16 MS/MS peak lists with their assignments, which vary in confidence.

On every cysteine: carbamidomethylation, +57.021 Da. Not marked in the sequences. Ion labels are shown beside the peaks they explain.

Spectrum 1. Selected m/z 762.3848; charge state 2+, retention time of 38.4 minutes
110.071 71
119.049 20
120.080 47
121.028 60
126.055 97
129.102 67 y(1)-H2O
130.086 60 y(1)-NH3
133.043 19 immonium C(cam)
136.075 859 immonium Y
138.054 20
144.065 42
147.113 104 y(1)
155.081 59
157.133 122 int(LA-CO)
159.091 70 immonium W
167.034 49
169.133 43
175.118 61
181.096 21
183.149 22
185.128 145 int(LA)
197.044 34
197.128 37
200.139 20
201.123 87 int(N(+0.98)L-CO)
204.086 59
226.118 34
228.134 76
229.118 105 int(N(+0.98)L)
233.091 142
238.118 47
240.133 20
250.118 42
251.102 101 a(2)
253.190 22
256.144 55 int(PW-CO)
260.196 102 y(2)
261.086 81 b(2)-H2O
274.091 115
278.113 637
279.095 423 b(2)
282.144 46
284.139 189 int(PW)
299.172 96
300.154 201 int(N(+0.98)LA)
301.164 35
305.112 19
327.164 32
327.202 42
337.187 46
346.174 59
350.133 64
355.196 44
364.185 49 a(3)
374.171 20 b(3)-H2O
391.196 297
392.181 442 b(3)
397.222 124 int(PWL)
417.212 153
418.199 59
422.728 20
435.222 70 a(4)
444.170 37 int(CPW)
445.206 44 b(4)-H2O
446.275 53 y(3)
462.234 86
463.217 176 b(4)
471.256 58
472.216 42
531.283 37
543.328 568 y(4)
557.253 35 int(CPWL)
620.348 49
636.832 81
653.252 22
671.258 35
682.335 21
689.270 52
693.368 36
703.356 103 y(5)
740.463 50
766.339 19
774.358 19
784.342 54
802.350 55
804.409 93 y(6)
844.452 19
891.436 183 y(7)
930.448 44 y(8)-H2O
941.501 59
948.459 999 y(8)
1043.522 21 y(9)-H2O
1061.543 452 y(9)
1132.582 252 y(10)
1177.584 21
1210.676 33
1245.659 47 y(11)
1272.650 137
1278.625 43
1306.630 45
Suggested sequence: YN(+0.98)LAIGSTCPWLK (90%); else YNLAIGSTCPWLK selected as M+1 (10%)

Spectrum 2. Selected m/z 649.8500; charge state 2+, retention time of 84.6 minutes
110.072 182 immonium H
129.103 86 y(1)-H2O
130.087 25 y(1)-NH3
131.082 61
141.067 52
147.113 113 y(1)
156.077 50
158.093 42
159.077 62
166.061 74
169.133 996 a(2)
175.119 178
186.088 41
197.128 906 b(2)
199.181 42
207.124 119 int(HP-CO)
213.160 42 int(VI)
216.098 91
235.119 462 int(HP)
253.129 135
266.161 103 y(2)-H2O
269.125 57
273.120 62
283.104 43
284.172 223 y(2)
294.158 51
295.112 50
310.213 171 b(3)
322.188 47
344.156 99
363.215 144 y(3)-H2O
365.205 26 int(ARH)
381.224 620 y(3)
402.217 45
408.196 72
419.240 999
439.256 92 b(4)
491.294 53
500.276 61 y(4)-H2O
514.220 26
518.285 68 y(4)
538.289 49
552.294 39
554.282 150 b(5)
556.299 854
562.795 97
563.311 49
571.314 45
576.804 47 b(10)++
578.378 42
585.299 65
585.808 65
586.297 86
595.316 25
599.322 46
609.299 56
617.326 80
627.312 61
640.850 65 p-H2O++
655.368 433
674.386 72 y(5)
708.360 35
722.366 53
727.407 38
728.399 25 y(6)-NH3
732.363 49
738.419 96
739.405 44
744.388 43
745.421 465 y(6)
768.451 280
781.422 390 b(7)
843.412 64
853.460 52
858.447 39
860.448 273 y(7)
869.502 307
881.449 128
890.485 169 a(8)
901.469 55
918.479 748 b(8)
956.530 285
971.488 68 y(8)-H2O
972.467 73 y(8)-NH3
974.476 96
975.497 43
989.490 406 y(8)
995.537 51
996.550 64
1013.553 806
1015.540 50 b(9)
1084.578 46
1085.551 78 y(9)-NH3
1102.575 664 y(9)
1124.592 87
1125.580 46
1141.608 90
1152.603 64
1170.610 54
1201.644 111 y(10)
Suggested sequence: PVIEDARHPHK (99%)
Another precursor seems to contribute: ASQGSTLVHPFR (2+, m/z 650.34): b(2) 159.08, y(1) 175.12, y(2) 322.19, b(4) 344.16, y(3) 419.24, y(4) 556.30, y(5) 655.37, b(8) 744.39, y(6) 768.45, y(7) 869.50, b(9) 881.45, y(8) 956.53, y(9) 1013.55, y(10) 1141.61

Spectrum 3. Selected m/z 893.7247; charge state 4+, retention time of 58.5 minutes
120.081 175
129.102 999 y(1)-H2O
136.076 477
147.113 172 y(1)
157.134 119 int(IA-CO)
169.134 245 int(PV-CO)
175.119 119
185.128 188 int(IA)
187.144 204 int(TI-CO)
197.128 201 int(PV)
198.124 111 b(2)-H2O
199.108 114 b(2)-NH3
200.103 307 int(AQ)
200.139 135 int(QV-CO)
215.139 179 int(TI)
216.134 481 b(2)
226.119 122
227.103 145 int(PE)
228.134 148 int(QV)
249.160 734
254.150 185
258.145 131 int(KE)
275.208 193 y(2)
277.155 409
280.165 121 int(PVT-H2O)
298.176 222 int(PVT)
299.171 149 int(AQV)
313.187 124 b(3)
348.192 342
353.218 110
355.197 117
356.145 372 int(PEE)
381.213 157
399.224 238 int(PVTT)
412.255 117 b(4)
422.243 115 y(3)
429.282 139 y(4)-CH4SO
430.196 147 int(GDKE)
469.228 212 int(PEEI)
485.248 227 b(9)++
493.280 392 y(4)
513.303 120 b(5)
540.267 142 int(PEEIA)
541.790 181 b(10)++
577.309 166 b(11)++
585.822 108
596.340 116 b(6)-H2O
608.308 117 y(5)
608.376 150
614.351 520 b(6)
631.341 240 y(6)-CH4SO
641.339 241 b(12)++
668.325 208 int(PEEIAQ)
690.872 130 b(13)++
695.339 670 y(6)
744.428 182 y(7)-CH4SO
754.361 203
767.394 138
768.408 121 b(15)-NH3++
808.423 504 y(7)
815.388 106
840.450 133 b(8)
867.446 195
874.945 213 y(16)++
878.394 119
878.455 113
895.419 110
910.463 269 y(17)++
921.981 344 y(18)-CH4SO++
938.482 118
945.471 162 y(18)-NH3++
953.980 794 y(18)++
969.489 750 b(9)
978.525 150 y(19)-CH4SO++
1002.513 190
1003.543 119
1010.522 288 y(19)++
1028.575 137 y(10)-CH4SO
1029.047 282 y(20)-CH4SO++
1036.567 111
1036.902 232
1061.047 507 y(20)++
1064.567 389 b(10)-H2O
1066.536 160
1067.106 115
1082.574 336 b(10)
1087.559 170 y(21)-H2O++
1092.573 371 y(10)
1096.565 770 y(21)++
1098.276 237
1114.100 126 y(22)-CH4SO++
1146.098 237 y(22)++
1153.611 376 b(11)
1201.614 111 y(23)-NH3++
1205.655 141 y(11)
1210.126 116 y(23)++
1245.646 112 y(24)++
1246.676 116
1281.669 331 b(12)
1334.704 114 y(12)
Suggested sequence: SKPVTTPEEIAQVATISANGDKEIGNIISDAM(+15.99)KK (99%)

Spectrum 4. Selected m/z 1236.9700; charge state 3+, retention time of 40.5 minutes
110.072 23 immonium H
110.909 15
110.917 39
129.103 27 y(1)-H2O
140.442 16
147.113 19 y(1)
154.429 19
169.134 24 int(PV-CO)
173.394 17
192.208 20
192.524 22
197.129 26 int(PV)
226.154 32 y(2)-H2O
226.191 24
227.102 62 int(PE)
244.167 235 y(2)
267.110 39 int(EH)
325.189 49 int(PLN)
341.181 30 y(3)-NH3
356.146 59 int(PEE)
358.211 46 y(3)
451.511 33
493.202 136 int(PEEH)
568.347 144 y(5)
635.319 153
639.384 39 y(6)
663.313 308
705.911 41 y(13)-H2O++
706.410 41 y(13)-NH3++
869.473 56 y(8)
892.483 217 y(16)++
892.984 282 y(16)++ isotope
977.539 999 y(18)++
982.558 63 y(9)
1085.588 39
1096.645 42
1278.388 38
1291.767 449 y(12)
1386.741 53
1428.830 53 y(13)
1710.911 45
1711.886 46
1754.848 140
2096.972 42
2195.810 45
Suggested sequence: EKIWHHTFYN(+0.98)ELRVAPEEHPVLLTEAPLNPK (60%); else EKIWHHTFYNELRVAPEEHPVLLTEAPLNPK selected as M+1 (30%)

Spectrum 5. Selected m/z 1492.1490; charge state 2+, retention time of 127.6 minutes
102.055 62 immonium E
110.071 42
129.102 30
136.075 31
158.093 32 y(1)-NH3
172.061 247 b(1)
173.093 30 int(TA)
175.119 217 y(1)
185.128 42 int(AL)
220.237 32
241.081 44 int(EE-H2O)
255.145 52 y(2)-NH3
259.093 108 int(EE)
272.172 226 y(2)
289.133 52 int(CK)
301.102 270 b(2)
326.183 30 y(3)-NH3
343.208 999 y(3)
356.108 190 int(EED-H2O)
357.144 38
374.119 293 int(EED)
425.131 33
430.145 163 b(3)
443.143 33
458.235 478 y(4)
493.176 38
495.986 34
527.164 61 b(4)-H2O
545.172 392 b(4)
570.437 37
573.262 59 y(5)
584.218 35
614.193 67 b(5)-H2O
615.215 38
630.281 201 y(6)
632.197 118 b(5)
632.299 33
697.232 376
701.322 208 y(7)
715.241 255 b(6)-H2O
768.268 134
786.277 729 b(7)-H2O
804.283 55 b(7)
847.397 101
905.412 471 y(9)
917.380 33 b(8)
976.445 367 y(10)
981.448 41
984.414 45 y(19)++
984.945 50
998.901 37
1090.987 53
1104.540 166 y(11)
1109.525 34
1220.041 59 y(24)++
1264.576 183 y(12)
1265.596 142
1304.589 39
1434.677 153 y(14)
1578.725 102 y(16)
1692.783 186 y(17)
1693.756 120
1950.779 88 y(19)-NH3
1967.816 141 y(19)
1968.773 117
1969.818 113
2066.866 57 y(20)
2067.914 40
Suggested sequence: (+42.01)-EEEDSTALVCDNGSGLCKAGFAGDDAPR (99%)

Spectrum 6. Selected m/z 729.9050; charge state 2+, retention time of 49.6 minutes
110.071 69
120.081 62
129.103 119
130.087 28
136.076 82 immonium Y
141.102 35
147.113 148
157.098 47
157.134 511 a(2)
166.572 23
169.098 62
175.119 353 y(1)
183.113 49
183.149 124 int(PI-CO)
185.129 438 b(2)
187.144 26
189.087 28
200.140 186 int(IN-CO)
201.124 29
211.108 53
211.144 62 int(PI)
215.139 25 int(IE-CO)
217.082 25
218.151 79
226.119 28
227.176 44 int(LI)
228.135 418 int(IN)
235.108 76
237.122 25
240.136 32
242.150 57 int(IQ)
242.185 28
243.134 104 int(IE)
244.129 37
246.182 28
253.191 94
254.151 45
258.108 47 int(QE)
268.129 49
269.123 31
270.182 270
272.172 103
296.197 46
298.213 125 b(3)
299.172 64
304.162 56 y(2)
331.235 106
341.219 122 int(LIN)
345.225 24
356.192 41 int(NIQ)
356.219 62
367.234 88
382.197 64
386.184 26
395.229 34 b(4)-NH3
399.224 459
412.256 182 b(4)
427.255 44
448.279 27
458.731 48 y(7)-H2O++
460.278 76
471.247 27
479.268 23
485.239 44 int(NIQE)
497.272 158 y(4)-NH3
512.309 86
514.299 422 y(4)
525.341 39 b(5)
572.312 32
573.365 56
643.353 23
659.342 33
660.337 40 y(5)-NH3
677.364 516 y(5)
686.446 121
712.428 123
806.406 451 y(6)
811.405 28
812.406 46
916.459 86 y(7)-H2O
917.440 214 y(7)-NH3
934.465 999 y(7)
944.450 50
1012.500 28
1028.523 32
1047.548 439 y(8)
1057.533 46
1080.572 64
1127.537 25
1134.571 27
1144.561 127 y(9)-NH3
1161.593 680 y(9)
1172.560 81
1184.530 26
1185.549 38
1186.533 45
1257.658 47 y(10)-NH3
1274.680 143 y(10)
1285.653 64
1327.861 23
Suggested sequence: ALINIQEYPIER (99%)

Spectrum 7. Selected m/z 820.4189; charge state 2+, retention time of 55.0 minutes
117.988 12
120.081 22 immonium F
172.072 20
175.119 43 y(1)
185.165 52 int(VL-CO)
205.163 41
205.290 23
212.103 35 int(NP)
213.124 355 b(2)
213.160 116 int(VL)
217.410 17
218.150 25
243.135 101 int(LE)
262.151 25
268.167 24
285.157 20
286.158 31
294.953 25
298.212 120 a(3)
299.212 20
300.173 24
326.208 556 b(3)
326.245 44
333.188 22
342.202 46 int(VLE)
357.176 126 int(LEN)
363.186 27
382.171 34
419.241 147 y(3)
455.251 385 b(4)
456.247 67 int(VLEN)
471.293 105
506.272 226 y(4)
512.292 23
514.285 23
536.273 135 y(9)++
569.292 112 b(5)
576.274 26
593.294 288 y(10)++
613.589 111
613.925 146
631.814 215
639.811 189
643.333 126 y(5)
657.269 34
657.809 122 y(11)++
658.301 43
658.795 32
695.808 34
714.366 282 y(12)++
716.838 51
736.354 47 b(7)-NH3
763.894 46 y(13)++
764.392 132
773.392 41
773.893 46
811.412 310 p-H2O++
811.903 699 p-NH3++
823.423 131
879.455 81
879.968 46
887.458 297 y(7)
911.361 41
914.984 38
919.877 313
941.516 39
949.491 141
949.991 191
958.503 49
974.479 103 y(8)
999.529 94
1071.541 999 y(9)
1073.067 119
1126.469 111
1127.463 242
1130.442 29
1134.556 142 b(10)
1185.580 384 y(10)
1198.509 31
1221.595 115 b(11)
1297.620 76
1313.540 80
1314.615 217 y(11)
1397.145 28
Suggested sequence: (+42.01)-AVLENPSPFHSPFR (99%)

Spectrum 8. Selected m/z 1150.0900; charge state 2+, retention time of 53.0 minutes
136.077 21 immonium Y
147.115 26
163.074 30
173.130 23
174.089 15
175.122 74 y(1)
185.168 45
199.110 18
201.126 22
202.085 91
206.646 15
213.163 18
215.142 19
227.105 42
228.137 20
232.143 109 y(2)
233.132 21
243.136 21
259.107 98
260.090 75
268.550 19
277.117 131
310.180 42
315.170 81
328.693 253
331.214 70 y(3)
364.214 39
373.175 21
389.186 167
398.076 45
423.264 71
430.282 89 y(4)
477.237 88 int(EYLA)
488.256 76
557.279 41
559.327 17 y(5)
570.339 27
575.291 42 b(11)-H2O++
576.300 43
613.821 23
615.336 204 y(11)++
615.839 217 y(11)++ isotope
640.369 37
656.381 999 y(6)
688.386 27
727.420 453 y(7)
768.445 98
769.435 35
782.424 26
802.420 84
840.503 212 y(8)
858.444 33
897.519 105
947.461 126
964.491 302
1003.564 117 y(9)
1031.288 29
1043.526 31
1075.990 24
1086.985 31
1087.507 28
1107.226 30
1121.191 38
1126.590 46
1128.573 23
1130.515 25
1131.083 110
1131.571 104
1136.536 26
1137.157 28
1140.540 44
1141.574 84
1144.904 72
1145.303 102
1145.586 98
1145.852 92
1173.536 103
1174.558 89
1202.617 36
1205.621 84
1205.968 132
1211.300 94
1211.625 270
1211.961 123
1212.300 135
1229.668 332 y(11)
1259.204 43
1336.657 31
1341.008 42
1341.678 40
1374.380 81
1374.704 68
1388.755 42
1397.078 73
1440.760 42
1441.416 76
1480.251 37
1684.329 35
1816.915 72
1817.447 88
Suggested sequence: NGLIKEPCGTPEYLAPEVVGR (98%)

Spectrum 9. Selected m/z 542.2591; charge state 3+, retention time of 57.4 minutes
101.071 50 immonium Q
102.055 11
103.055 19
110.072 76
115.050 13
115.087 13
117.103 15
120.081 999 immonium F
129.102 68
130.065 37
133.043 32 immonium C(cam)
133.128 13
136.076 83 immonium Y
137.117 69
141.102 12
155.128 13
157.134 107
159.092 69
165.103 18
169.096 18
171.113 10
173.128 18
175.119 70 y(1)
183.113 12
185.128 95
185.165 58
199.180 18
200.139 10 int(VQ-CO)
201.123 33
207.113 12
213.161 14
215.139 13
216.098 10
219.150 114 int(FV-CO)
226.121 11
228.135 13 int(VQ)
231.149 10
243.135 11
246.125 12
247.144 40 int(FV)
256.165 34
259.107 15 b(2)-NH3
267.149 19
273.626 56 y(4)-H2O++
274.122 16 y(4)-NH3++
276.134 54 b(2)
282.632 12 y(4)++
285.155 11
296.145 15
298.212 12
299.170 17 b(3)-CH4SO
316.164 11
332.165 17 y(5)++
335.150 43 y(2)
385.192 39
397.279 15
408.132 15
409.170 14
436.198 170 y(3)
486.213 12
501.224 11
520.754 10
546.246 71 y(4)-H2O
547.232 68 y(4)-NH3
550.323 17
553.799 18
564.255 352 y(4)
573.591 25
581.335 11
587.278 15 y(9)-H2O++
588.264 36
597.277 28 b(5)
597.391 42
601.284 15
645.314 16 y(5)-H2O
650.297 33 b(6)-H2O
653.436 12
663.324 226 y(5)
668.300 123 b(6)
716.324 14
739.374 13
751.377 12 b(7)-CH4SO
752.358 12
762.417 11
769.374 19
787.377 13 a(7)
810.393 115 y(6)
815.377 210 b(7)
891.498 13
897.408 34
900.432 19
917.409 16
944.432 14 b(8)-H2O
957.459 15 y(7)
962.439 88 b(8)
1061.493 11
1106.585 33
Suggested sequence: KM(+15.99)SAYAFFVQTCR (99%)

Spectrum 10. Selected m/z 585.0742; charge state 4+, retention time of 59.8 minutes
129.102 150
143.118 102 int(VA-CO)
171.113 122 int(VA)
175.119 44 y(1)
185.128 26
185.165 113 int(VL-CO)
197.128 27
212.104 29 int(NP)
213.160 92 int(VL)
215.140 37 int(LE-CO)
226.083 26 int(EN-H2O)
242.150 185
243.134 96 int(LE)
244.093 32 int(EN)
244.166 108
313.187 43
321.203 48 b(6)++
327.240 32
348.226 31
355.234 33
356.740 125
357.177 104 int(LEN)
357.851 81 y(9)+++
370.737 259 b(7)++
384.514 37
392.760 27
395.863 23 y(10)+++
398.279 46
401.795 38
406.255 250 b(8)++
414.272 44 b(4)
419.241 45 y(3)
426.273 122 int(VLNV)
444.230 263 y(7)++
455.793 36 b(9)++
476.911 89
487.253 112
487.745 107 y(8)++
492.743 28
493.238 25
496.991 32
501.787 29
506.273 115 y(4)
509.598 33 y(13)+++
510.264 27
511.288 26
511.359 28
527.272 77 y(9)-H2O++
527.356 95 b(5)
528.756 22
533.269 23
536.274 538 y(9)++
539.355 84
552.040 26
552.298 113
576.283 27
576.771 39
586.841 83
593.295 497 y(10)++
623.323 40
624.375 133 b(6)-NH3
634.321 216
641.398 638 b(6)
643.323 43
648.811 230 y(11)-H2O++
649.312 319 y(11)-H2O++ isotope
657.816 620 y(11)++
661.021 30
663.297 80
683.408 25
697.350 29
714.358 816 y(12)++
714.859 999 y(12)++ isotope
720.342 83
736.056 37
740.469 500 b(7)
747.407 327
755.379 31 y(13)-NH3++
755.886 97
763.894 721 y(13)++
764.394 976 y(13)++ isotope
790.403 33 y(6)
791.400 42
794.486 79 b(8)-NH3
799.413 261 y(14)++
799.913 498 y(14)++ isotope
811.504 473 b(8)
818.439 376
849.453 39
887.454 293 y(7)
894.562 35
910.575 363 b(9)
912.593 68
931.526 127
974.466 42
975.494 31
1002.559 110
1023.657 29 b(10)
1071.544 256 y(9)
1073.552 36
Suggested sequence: KVSVLNVAVLENPSPFHSPFR (99%)

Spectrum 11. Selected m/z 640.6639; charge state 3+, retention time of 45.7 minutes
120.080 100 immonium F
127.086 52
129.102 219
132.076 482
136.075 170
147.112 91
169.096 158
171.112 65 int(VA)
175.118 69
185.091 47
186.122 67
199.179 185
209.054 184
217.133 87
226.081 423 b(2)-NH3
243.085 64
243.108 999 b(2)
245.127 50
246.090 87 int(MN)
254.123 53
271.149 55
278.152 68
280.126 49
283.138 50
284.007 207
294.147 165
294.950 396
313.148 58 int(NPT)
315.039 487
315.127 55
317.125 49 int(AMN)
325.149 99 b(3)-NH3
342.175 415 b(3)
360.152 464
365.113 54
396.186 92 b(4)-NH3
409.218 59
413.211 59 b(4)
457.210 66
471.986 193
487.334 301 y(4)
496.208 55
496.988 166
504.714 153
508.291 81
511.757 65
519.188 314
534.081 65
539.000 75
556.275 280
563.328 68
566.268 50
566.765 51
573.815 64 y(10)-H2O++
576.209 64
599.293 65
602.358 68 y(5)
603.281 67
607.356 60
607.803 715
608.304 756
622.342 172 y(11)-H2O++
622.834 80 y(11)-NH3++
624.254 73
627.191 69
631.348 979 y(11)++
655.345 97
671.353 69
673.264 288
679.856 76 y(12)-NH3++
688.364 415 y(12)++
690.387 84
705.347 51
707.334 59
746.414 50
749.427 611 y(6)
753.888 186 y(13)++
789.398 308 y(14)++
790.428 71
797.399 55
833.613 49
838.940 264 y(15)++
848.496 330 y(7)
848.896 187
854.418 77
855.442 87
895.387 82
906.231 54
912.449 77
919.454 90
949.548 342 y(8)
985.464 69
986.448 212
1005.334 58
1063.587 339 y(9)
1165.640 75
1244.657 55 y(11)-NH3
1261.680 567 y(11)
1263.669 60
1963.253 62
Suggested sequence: NQVAMNPTNTVFDAKRL selected as M+1 (90%)

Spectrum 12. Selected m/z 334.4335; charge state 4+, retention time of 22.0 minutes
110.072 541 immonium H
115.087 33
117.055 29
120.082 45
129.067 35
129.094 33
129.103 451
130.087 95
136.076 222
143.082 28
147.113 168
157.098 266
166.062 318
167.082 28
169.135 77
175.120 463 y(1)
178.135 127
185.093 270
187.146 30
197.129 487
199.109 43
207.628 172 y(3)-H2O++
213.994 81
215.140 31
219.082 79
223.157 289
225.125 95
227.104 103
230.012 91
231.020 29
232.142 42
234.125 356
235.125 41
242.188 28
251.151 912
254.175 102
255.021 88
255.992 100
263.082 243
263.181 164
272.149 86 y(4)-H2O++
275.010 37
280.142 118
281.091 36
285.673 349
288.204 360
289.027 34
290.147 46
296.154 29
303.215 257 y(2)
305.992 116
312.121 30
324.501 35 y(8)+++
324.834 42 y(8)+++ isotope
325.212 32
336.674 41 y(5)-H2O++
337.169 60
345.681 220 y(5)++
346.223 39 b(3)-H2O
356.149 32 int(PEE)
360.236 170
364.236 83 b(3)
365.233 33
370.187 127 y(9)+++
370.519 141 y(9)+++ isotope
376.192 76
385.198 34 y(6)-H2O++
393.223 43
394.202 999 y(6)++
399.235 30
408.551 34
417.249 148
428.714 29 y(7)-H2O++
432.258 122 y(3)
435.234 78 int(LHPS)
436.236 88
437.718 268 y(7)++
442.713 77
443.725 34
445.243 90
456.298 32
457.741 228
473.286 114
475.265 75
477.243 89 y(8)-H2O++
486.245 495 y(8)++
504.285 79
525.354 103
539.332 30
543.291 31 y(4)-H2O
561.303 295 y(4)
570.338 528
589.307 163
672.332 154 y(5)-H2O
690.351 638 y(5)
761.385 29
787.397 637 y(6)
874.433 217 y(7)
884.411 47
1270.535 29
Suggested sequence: LLHPSPEEEKR (99%)

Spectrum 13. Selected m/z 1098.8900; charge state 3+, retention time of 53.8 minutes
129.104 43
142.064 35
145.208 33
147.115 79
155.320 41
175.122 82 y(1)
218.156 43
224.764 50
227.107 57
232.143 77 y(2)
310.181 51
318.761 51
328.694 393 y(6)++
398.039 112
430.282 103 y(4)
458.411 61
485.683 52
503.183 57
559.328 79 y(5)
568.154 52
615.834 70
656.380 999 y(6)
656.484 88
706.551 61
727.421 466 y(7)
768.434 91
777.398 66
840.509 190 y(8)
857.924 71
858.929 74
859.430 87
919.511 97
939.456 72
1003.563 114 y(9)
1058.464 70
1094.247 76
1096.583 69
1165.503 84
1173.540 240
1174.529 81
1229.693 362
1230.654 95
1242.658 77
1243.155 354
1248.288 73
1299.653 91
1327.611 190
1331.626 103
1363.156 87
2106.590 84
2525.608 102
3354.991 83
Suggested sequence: (+42.01)-DFHLAKLENGLIKEPCGTPEYLAPEVVGR (90%)

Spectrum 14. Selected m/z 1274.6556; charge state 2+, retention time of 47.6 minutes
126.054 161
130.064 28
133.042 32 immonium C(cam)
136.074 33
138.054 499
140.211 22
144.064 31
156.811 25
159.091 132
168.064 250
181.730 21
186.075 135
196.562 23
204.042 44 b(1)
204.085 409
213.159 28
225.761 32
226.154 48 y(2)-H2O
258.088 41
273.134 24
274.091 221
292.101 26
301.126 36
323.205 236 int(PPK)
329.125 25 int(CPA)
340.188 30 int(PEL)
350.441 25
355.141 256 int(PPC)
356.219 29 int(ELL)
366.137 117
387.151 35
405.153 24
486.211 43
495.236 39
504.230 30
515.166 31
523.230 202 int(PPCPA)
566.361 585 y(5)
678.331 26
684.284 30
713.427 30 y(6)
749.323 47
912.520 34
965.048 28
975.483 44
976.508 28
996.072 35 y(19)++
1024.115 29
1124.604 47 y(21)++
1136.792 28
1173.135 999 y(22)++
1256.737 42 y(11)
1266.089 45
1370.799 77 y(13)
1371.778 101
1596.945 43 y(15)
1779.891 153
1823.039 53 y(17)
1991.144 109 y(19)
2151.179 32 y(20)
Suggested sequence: (+43.01)-CPPCPAPELLGGPSVFLFPPKPK (90%)

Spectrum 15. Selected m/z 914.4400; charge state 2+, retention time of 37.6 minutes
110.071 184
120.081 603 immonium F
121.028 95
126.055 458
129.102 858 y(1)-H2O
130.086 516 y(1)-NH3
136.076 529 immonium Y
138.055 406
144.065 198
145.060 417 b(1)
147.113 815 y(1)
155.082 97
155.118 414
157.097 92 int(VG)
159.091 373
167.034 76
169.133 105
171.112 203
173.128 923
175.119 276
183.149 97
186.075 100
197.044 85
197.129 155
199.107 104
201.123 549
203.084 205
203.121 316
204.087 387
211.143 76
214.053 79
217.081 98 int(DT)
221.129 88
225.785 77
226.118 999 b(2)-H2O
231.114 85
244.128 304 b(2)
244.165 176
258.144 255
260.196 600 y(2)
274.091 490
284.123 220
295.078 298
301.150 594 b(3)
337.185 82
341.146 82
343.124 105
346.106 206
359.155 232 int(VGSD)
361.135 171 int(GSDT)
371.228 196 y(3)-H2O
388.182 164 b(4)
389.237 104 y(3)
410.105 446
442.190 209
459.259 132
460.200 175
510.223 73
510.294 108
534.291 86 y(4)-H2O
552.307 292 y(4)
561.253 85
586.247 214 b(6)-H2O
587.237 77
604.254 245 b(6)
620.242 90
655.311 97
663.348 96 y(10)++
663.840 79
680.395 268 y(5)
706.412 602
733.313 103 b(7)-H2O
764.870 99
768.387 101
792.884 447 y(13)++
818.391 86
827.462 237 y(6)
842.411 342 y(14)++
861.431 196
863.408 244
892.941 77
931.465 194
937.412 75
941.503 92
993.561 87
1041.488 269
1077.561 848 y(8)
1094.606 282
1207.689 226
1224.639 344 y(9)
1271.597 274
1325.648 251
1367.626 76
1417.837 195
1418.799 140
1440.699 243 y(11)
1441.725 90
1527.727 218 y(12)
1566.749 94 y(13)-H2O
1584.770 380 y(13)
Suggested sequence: (+43.01)-TVGSDTFYSFKYEIK (99%)

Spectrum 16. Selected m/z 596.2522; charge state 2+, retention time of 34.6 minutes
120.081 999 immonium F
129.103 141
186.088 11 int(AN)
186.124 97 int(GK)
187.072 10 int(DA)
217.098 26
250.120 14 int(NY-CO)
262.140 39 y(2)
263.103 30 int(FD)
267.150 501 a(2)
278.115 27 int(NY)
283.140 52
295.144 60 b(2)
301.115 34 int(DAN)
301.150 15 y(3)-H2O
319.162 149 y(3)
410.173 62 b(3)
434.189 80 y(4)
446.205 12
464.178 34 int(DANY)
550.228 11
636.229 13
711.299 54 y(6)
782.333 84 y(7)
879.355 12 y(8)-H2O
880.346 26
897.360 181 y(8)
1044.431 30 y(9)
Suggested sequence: FFDANYDGKD (99%)

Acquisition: This sample is of Homo sapiens origin. Fragmentation mode: HCD.